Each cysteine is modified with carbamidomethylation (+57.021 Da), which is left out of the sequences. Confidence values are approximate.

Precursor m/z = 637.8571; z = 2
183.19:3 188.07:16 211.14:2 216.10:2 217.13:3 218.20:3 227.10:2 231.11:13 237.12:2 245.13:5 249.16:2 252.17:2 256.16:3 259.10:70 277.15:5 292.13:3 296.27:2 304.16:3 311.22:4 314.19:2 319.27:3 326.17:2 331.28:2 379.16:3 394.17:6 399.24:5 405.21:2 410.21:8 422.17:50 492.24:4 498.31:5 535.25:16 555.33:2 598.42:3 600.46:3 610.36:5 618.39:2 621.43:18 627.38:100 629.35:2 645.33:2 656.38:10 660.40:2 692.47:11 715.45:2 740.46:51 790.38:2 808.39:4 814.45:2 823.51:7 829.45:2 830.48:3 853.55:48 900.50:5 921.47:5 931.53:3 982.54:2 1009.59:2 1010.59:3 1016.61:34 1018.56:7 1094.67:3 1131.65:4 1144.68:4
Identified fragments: 304.16 y2+ +ER, 627.38 y5+ +PLL, 314.19 y5++, 740.46 y6+ +I, 853.55 y7+ +L, 1016.61 y8+ +Y, 1144.68 y10+ +GA, 188.07 b2+ +(carb)-SG, 259.10 b3+ +A, 422.17 b4+ +Y, 535.25 b5+ +L, 610.36 y5-NH3+, 231.11 a3+, 394.17 a4+, 629.35 parent-NH3++, 211.14 internal IP, 249.16 internal YL-CO, 277.15 internal YL, 292.13 internal GAY, 405.21 internal GAYL
Proposed peptide: (carb)-SGAYLIPLLER - 0.99
PTMs: carbamylation on the N-terminus; Matched intensity: 72%; Bond coverage: 7 of 10; Residues whose order the peaks leave open: P7-L9, E10-R11

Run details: The sample material stems from Homo sapiens. Conditions of this sample: strain: BT-474; material: cultured breast cancer cells; extract: full proteome, hydrophilic strong anion exchange fractionation; fraction: 9. Enzyme used for proteolysis: trypsin. Precursor fragmentation: HCD.